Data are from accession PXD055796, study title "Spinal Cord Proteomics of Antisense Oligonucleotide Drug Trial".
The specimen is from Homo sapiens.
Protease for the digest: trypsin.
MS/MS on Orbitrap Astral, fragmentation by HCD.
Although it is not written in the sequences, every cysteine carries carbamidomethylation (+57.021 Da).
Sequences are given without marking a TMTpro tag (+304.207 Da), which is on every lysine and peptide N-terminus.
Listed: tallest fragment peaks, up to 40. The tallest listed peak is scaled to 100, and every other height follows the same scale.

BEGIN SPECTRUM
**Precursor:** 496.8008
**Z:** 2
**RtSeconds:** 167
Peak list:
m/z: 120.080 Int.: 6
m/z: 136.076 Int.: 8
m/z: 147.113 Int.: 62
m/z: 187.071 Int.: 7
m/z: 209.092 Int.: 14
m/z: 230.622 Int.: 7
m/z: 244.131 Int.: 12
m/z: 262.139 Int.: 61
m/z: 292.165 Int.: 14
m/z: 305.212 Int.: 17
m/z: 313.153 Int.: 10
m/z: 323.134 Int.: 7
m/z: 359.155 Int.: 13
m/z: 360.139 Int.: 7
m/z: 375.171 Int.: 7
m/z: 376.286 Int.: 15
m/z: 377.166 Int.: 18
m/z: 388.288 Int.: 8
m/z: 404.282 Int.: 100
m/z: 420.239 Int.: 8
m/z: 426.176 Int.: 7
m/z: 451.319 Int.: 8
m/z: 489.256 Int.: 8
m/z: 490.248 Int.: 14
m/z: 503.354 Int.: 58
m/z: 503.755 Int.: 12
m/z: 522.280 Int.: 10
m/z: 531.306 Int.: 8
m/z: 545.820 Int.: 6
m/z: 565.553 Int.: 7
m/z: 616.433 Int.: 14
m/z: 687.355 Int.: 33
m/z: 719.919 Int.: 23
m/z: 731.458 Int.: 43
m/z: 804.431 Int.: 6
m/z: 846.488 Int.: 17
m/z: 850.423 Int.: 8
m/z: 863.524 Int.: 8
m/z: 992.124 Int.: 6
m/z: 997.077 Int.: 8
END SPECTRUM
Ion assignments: 244.131: y3-18; 262.139: y3; 305.212: tag ion; 359.155: y4-18; 376.286: a1; 377.166: y4; 404.282: b1; 490.248: y5; 503.354: b2; 616.433: b3; 731.458: b4
Possible sequences:
1. VVLDVGS, strong, 85%
2. something else, very weak, 15%
Mods: only the fixed ones
Chemical formula: C38[13C]7H78N8[15N]2O14
Theoretical neutral mass: 991.5875 Da
Precursor mass error: -0.4 ppm
Matched intensity: 52%
Bond coverage: 4 of 6
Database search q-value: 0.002
Observed mass: 991.587 Da
Order not shown by the fragments: V5-S7